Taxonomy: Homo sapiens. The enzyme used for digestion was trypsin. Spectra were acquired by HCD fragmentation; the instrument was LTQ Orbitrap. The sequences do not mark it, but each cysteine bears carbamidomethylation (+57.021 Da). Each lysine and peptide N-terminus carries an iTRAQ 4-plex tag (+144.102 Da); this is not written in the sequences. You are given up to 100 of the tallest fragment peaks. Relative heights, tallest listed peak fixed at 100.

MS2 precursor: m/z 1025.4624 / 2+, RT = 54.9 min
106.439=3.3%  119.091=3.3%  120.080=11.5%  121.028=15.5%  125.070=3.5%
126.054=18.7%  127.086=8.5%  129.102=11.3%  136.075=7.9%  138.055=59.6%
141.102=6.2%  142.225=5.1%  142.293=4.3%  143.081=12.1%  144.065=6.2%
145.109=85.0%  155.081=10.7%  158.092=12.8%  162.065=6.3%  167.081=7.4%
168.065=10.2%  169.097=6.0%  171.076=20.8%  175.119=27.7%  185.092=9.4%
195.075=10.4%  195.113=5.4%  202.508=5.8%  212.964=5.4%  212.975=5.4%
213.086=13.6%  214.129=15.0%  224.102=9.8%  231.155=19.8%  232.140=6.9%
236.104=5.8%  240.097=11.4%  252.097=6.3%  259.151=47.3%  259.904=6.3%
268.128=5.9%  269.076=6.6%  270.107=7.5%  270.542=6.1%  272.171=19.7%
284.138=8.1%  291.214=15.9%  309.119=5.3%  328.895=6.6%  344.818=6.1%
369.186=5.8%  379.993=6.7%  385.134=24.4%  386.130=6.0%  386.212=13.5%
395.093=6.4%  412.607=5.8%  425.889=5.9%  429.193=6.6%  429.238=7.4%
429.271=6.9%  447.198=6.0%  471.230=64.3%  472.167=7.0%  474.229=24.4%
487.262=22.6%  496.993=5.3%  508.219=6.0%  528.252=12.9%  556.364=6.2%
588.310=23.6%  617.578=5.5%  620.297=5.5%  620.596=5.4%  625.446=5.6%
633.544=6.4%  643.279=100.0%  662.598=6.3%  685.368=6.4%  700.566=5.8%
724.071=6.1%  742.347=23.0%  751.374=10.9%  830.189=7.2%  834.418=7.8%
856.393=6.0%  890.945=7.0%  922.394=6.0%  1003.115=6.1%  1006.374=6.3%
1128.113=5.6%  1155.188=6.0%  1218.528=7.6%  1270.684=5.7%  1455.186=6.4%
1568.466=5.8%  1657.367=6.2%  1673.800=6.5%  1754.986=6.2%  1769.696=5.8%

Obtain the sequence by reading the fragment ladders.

Converting the precursor at m/z 1025.4624 (2+) to neutral mass gives 2048.910 Da.

Beginning at water plus a proton (19.018), read the y ions from the C-terminus:
y1 175.119: +156.101 = R
y2 272.171: +97.052 = P
y3 386.212: +114.041 = N
y4 487.262: +101.050 = T
y5 588.310: +101.048 = T
y6 751.374: +163.064 = Y
From the final y ion to the whole peptide (MH+): 1298.54 = an unresolved gap

The b ions, taken from the N-terminus, build up from a proton (1.007):
b1 259.151: +258.144 = N with the terminal +144.10
b3 471.230: +212.079 = a gap consistent with D + P
b4 528.252: +57.022 = G
b5 643.279: +115.027 = D
b6 742.347: +99.068 = V
b ion 856.393: +114.046 = a gap consistent with N, or G + G

b 856.393 plus y 751.374 differs from the neutral mass plus two protons by 443.16 = an unresolved gap

Result: N[212.079 Da]GDV[114.046 Da][443.16 Da]YTTNPR, incomplete where a mass is shown.

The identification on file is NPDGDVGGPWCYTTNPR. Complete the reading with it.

212.079 = PD (calculated 212.080)
114.046 = GG (calculated 114.043)
443.16 = PWC[+57.0215] (calculated 443.163)
Calculated mass 2048.913 Da; observed 2048.910 Da.

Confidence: near certain, 99%
Peak assignments:
- 643.279: b5
- 145.109: cleaved tag
- 471.230: b3
- 259.151: b1
- 175.119: y1
- 385.134: int(PDGD)
- 588.310: y5
- 742.347: b6
- 487.262: y4
- 231.155: a1
- 272.171: y2
- 386.212: y3
- 528.252: b4
- 158.092: y1-NH3
- 751.374: y6
- 136.075: Y immonium
- 270.107: int(PDG)
- 856.393: b8
- 369.186: y3-NH3